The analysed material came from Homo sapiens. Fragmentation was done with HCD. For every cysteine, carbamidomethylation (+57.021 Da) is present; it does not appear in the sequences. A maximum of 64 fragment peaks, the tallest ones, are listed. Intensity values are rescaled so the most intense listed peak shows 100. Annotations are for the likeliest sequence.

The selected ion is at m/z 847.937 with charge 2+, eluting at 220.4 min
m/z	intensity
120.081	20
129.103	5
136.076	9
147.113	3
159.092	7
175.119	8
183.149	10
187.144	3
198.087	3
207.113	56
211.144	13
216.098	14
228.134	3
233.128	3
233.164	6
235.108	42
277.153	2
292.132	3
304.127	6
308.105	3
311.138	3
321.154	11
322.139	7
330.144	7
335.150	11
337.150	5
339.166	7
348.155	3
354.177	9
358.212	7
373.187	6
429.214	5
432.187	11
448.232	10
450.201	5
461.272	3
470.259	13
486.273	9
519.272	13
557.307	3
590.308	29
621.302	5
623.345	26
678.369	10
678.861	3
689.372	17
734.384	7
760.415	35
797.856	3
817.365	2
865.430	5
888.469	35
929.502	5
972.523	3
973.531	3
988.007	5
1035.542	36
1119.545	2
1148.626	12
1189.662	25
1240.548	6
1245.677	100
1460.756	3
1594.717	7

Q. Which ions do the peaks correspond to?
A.
* 175.12 = y1+
* 335.15 = y2+
* 448.23 = y3+
* 519.27 = y4+
* 590.31 = y5+
* 689.37 = y6+
* 760.42 = y7+
* 888.47 = y8+
* 1035.54 = y9+
* 1148.63 = y10+
* 1245.68 = y11+
* 623.35 = y11++
* 1460.76 = y13+
* 235.11 = b2+
* 322.14 = b3+
* 450.20 = b4+
* 678.86 = y12-NH3++
* 304.13 = b3-H2O+
* 432.19 = b4-H2O+
* 207.11 = a2+
* 183.15 = internal PL-CO
* 198.09 = internal SQ-H2O
* 211.14 = internal PL
* 216.10 = internal SQ
* 358.21 = internal PLF
* 486.27 = internal QPLF
* 557.31 = internal PLFQA
* 120.08 = immonium F

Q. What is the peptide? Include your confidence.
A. SFSQPLFQAVAAICR (0.99)

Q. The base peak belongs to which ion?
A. mz=1245.677; ion=y11+; description=the last 11 residues (PLFQAVAAICR), charge 1+

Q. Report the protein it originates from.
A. Fermitin family homolog 3 (FERMT3, Q86UX7), residues 115 to 129.

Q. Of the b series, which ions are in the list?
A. b2, b3 and b4.

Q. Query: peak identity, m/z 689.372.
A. m/z 689.372 represents y6+, namely the last 6 residues (VAAICR), charge 1+.